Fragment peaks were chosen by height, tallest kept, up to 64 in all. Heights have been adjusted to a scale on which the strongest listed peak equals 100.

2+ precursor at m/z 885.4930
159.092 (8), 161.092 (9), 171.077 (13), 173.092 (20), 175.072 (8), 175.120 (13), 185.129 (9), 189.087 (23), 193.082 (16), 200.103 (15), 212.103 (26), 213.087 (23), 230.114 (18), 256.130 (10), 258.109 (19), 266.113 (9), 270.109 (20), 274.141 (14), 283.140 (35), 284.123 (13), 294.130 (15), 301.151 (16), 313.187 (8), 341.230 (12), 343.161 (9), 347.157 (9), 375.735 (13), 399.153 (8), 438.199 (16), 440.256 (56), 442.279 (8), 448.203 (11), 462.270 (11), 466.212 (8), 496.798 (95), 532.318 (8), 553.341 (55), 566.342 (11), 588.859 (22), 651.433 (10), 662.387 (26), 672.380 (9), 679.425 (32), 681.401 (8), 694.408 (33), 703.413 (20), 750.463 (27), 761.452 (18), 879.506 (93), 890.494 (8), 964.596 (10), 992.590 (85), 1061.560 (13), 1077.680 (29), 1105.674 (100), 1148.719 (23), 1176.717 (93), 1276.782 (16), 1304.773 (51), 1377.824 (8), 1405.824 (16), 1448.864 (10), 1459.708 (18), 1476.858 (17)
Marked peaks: 161.092 [int TS-28], 171.077 [int TS-18], 173.092 [int TA], 175.072 [y2-18], 189.087 [int TS], 193.082 [y2], 200.103 [int AQ], 212.103 [int QT-18], 230.114 [int QT], 256.130 [int TAT-18], 274.141 [int TAT], 283.140 [int AQT-18], 294.130 [y3], 301.151 [int AQT], 313.187 [int LAQ], 341.230 [b3], 347.157 [y4-18], 440.256 [b9(2+)], 448.203 [y5-18], 466.212 [y5], 496.798 [b10(2+)], 553.341 [b11(2+)], 566.342 [b6], 588.859 [b12(2+)], 651.433 [a7], 679.425 [b7], 694.408 [b14-18(2+)], 703.413 [b14(2+)], 750.463 [b8], 879.506 [b9], 964.596 [a10], 992.590 [b10], 1077.680 [a11], 1105.674 [b11], 1148.719 [a12], 1176.717 [b12], 1276.782 [a13], 1304.773 [b13], 1377.824 [a14], 1405.824 [b14], 1448.864 [a15], 1476.858 [b15]
Sequence: RIAGPALAELLAQTATSS
Match confidence: 99%
Alternatives: nothing close
Molecular formula: C76H132N22O26
Error: +1.8 ppm
Explained intensity: 81%
Backbone bonds with an ion: 12 of 17
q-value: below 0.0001
From protein: Proteasome subunit alpha (prcA, Q0RLT6)
Organism: Frankia alni
Probably mixed in: LAPGDPAPDFTLPDADGNEVSLSSLR (3+, m/z 885.44): 175.120 [y1], 185.129 [b2], 462.270 [y4], 662.387 [y6], 761.452 [y7], 890.494 [y8], 1061.560 [y10], 1459.708 [y14]

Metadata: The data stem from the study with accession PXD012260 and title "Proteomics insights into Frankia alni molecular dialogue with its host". This sample is of Frankia alni ACN14a origin. Conditions of this sample: strain: ACN14a. Peptides were produced with trypsin as the protease. Mass spectrometer: Q Exactive.